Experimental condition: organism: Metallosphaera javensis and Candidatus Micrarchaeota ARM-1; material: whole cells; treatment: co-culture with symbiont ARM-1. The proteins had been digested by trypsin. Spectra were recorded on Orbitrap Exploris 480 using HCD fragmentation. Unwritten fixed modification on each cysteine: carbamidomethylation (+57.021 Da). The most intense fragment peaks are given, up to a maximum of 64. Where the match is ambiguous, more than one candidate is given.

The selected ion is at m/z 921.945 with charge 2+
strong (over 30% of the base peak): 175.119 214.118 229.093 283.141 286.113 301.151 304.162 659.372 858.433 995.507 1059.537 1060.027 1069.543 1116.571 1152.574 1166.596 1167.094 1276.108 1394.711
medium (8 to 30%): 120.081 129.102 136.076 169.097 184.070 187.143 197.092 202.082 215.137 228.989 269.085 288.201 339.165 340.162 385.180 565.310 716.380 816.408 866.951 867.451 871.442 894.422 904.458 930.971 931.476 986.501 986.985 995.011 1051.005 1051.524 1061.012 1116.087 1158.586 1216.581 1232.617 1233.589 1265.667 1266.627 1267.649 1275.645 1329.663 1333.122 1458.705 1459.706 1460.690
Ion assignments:
mz,ion
1069.543,y9
175.119,y1
229.093,b2
1394.711,y12-CH4SO
286.113,b3
1152.574,y10-CH4SO
1216.581,y10
1459.706,y12 13C
1265.667,y11-CH4SO
1458.705,y12
565.310,y4
136.076,imm(Y)
1329.663,y11
1051.524,y9-H2O
120.081,imm(F)
288.201,y2
385.180,b4
269.085,b3-NH3
Matches:
1) NNGVELM(+15.99)GSNFVNYLR (very high)
Mods: oxidation on M7; Elemental formula: C79H123N23O26S; Calculated monoisotopic mass: 1841.8730 Da; Share of listed intensity explained: 29%; Precursor neutral mass: 1841.875 Da